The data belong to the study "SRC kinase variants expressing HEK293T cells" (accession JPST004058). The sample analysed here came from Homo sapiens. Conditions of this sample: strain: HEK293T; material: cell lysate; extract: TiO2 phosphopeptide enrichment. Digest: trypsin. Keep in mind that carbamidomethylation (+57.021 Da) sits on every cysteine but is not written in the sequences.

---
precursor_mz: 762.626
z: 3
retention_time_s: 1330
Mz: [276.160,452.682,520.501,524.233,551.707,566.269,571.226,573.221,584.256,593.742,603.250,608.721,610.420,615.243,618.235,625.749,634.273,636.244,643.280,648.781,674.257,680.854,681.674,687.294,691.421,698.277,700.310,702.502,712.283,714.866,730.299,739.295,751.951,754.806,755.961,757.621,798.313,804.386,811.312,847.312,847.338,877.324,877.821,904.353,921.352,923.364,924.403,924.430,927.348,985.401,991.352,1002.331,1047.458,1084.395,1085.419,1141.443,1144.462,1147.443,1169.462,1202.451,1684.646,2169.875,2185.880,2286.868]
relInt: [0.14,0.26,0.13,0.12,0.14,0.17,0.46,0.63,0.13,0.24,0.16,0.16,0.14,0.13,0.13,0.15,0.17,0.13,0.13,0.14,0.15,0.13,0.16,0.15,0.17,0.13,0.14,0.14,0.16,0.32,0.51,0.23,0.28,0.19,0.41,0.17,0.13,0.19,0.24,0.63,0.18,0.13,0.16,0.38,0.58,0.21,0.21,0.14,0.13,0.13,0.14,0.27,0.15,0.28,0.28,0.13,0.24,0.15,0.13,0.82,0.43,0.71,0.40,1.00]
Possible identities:
  NM[Oxidation]GGPYGGGNYGPGGSGGS[Phospho]GGYGGR (0.90)
Formula: C90H129N30O37PS
Calculated monoisotopic mass: 2284.8593 Da
Protein: Heterogeneous nuclear ribonucleoproteins A2/B1 (HNRNPA2B1, P22626)
Stretches of unproven order: N1-Y6, G7-N10, P13-G14, G15-S16, G17-S19, G20-R25
Assignments:
524.23,y13-H3PO4++
566.27,y6
573.22,y13++
618.24,b6-H2O
634.27,y15-H3PO4++
636.24,b6
674.26,y15-H2O++
847.31,y9
921.35,b10
991.35,y11
1047.46,y13-H3PO4
1084.40,b11
1141.44,b12
1202.45,y14